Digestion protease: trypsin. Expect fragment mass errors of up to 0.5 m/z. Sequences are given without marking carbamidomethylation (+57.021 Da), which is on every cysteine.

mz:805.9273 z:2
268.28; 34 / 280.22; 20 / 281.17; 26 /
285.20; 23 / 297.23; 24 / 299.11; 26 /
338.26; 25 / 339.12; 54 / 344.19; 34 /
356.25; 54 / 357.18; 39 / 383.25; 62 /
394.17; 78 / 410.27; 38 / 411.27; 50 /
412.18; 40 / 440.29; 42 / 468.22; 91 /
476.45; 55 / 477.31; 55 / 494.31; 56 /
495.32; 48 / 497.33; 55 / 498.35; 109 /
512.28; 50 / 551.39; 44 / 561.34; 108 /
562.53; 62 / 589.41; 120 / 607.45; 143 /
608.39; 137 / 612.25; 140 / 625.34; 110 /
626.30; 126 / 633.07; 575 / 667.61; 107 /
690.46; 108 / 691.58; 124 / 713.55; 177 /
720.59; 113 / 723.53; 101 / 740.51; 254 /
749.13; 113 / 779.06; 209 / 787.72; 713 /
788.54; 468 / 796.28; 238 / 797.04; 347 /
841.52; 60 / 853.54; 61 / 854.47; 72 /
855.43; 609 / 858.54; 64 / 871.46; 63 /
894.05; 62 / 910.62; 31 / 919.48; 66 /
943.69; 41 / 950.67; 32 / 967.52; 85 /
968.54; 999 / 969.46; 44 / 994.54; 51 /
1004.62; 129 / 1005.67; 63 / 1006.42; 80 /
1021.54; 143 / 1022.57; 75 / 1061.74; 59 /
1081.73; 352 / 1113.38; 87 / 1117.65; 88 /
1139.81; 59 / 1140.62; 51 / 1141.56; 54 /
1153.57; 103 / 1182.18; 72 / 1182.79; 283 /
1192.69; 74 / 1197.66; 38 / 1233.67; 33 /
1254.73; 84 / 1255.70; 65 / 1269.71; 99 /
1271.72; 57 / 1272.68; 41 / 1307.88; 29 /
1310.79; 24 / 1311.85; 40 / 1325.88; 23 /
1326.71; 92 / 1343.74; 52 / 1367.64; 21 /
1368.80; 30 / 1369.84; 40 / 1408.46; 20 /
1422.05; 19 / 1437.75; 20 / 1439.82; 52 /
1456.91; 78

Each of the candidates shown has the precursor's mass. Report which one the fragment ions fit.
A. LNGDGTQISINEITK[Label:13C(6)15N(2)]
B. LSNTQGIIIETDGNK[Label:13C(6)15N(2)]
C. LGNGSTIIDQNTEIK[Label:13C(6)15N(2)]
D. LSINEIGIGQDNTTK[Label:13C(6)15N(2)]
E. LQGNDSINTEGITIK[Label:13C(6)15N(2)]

C: LGNGSTIIDQNTEIK[Label:13C(6)15N(2)]. Matches among the b and y ions: 7 for A, 2 for B, 17 for C, 5 for D and 8 for E.

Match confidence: 99%
Explained peaks: 498.35 y4; 612.25 y5; 740.51 y6; 855.43 y7; 968.54 y8; 1081.73 y9; 1182.79 y10; 1269.71 y11; 1326.71 y12; 285.20 b3; 871.46 b9; 1113.38 b11; 1343.74 b13; 1456.91 b14; 723.53 y6-NH3; 950.67 y8-H2O; 411.27 b5-H2O; 512.28 b6-H2O; 625.34 b7-H2O; 853.54 b9-H2O; 854.47 b9-NH3; 1197.66 b12-NH3; 1439.82 b14-NH3; 626.30 b7-NH3 or y11-H2O^2+; 797.04 parent-H2O^2+; 969.46 y8 isotope